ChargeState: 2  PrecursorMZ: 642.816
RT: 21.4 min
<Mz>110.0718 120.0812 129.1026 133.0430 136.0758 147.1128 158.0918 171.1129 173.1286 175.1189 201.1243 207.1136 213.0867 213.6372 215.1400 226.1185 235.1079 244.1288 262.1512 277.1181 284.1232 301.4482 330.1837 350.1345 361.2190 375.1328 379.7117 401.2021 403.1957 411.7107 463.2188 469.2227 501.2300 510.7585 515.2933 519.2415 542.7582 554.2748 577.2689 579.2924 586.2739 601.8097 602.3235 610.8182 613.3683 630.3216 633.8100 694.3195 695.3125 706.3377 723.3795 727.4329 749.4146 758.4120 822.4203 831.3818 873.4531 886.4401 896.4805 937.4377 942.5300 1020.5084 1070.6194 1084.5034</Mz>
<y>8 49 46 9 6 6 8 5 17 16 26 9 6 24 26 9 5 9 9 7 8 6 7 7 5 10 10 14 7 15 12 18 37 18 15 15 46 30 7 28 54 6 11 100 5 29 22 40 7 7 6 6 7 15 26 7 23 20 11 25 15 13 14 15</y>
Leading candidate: LSFDKDAM(+15.99)VSR
Posterior probability: 0.99
Alternatives: none close
Molecular formula: C54H89N15O19S
Matched intensity: 65%
Backbone bonds with an ion: 9 of 10
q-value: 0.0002
Protein: Transaldolase (taldo1, Q6P6Y0)
Location: 111-121
Organism: Danio rerio
Measured neutral mass: 1283.617 Da
Order taken from the database: A7-M8
Assigned peaks:
imm F	120.0812
y(1)-NH3	158.0918
a(2)	173.1286
y(1)	175.1189
b(2)	201.1243
internal-SF-CO	207.1136
internal-SF	235.1079
internal-DK	244.1288
y(2)	262.1512
b(3)-H2O	330.1837
internal-SFD	350.1345
y(3)	361.2190
y(7)-CH4SO²⁺	379.7117
y(7)-NH3²⁺	403.1957
y(7)²⁺	411.7107
b(4)	463.2188
y(8)²⁺	469.2227
y(9)-CH4SO²⁺	510.7585
y(5)-CH4SO	515.2933
y(9)²⁺	542.7582
y(10)-CH4SO²⁺	554.2748
y(10)-H2O²⁺	577.2689
y(5)	579.2924
y(10)²⁺	586.2739
parent-CH4SO²⁺	610.8182
y(6)-CH4SO	630.3216
parent-H2O²⁺	633.8100
y(6)	694.3195
b(6)	706.3377
y(7)-CH4SO	758.4120
y(7)	822.4203
y(8)	937.4377
y(9)-CH4SO	1020.5084
y(9)	1084.5034

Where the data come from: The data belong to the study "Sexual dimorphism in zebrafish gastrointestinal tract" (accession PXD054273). Sampled organism(s): Danio rerio. Label-free proteomics of the zebrafish gastrointestinal tract to identify proteins underlying sexual dimorphism in digestion, absorption and drug metabolism. Conditions of this sample: material: gastrointestinal tract. Digestion enzyme: trypsin. Instrument used: Q Exactive HF. Fragmentation used: HCD.